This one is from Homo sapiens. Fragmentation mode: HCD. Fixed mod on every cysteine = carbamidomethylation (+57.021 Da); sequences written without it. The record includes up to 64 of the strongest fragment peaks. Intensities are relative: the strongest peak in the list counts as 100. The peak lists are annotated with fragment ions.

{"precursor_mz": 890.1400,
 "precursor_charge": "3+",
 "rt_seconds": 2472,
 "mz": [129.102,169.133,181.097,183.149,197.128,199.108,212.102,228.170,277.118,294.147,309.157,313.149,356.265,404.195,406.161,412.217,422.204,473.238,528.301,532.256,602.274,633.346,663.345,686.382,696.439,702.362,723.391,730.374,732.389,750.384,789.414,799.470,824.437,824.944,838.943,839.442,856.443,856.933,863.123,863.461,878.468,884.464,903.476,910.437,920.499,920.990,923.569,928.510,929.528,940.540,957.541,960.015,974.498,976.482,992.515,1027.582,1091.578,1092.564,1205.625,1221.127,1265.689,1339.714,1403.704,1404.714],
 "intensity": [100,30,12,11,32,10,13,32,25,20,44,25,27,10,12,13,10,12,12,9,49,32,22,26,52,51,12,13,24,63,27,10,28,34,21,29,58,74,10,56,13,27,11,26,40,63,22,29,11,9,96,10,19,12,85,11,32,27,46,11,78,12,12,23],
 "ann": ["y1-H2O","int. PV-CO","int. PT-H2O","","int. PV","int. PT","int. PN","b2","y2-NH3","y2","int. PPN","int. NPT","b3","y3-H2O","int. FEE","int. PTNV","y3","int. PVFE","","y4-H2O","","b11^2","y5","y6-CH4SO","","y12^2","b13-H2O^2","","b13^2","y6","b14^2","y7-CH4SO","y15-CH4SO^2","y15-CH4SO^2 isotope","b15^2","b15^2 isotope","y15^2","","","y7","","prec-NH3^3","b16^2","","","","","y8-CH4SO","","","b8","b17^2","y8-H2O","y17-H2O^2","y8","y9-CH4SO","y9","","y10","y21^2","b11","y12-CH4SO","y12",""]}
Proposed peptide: KVKPVFEEPPNPTNVEISLQQM(+15.99)K
Estimated confidence: 99%
Modifications: oxidation on M22 | Molecular formula: C119H194N30O37S | Calculated monoisotopic mass: 2667.3942 Da | Precursor error: +1.5 ppm | Bonds covered: 12 of 22 | Observed mass: 2667.398 Da